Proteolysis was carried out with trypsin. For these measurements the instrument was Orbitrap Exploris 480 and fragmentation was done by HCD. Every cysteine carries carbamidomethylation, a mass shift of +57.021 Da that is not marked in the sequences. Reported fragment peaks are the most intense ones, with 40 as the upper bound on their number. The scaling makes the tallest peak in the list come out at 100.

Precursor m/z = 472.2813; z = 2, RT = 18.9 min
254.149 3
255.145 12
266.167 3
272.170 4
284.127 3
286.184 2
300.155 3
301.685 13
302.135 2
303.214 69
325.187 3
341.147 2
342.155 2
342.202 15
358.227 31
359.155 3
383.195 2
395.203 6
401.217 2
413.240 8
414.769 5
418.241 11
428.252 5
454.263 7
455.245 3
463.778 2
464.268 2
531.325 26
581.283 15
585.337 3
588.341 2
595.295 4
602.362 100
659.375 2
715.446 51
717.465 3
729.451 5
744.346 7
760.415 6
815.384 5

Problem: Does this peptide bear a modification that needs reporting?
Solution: Nope.

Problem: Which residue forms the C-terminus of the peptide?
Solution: Arginine [R].

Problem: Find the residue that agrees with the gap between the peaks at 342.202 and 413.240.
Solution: A gap of 71.038 fits alanine (A), residue mass 71.037.

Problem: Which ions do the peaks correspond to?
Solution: 303.21 -> y2, 418.24 -> y3, 531.33 -> y4, 266.17 -> y4++, 602.36 -> y5, 301.69 -> y5++, 715.45 -> y6, 358.23 -> y6++, 414.77 -> y7++, 342.20 -> b3, 413.24 -> b4, 286.18 -> y2-NH3, 401.22 -> y3-NH3, 585.34 -> y5-NH3, 300.16 -> int. ALD, 428.25 -> int. ALDK

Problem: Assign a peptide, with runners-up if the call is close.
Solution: DLIALDKR, confident

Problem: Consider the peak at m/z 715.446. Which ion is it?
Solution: The ion y6 gives the peak at m/z 715.446; it corresponds to the last 6 residues (IALDKR), charge 1+.

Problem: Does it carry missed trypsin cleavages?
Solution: Missed after K7; count 1.

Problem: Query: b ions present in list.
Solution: b3 and b4.

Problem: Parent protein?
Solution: Glu/Leu/Phe/Val dehydrogenase family protein (MXAN_4327, Q1D4C2), residues 25 to 32.